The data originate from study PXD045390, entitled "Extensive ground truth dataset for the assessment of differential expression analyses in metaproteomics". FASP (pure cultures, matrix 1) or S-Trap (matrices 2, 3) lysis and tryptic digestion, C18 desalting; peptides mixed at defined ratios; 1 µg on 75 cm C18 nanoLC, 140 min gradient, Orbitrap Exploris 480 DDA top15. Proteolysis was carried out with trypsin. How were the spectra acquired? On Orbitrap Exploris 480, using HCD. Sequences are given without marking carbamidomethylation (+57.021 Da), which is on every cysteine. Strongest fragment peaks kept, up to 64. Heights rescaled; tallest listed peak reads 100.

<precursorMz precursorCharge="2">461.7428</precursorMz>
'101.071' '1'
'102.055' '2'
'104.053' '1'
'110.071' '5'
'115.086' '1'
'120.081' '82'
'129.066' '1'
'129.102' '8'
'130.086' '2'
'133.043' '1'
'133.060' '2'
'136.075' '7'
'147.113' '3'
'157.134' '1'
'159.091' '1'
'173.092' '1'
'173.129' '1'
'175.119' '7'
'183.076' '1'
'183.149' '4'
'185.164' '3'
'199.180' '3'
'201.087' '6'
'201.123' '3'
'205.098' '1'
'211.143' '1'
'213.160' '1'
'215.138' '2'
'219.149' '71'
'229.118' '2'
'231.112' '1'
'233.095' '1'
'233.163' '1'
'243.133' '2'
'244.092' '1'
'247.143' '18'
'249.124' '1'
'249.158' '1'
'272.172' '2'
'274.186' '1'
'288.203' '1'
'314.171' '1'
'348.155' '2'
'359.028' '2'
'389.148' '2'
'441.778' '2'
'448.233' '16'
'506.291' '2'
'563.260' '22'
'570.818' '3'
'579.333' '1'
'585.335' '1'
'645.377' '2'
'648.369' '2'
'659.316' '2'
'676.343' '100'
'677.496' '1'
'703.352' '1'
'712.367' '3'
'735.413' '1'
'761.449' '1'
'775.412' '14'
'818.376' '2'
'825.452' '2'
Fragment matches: F immonium = 120.081, C(cam) immonium = 133.043, y1 = 175.119, int. VL-CO = 185.164, int. LD-CO = 201.123, int. VL = 213.160, a2 = 219.149, int. LD = 229.118, b2 = 247.143, y2 = 288.203, int. LDC = 389.148, y3 = 448.233, y4 = 563.260, y5-NH3 = 659.316, y5 = 676.343, y6 = 775.412
Peptide: FVLDCLR
Confidence: 99%
PTMs: only the fixed ones
Chemical formula: C41H67N11O11S
Cleavages seen: 6 of 6
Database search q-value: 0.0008
Precursor neutral mass: 921.471 Da
Residues the ladder does not order: none